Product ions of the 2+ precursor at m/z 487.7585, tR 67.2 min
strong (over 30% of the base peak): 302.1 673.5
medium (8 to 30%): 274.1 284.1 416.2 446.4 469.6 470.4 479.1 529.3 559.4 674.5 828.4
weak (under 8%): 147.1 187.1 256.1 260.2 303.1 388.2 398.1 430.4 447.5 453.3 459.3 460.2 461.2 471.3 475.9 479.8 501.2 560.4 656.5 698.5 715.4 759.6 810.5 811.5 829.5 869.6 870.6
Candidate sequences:
1. DWNIWLK	0.99
Modified residues: none | Chemical formula: C48H67N11O11 | Calculated monoisotopic mass: 973.5022 Da | Mass error: +0.3 ppm | Order not fixed by the main ion series: none
Annotation:
- y5+, 673.5
- b2+, 302.1
- parent-H2O++, 479.1
- y3+, 446.4
- y4+, 559.4
- b2-H2O+, 284.1
- a2+, 274.1
- b6+, 828.4
- y5+ iso1, 674.5
- b3+, 416.2
- b4+, 529.3
- b5+, 715.4
- y2+, 260.2
- y6++, 430.4
- b6-NH3+, 811.5
- b6+ iso1, 829.5
- a4+, 501.2
- y4+ iso1, 560.4
- y3+ iso1, 447.5
- y1+, 147.1
- b3-H2O+, 398.1
- b6-H2O+, 810.5
- a3+, 388.2

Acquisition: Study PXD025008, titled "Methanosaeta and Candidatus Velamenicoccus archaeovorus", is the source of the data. The digestion used trypsin. MS2 spectra: CID, acquired on LTQ Orbitrap Velos. Expect fragment mass errors of up to 0.5 m/z.